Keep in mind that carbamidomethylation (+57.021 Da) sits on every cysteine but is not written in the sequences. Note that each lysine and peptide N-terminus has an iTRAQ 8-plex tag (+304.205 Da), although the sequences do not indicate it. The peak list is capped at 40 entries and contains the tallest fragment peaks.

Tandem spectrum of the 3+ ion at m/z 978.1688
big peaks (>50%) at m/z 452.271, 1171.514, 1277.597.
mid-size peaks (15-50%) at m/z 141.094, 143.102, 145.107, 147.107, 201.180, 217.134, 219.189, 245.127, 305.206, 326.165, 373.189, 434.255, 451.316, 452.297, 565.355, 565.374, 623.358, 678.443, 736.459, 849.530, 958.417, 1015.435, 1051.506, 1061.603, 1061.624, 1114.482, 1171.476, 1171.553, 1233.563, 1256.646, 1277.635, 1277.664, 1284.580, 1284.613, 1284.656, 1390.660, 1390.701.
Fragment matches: 373.189 -> PFQ internal, 434.255 -> b(1), 451.316 -> y(1), 623.358 -> y(3), 736.459 -> y(4), 849.530 -> y(5), 958.417 -> b(5), 1015.435 -> b(6), 1061.624 -> y(7), 1114.482 -> b(7), 1171.514 -> b(8), 1284.613 -> b(9)
Candidate: EMYDDGVGLPFQSQPDLIGDK [0.99]
Formula: C116[13C]14H202N30[15N]2O42S
Monoisotopic mass: 2931.4785 Da
Bonds covered: 11 of 20
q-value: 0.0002
Taxon: Felis catus
Order not fixed by the main ion series: M2-D5, P10-Q14, P15-D16, G19-D20

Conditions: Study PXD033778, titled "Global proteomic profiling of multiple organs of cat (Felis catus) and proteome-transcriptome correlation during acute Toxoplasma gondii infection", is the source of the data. The sample comes from Felis catus. The sample: time: 7 days post-infection. The peptides come from proteins digested with trypsin. Instrument = TripleTOF 5600.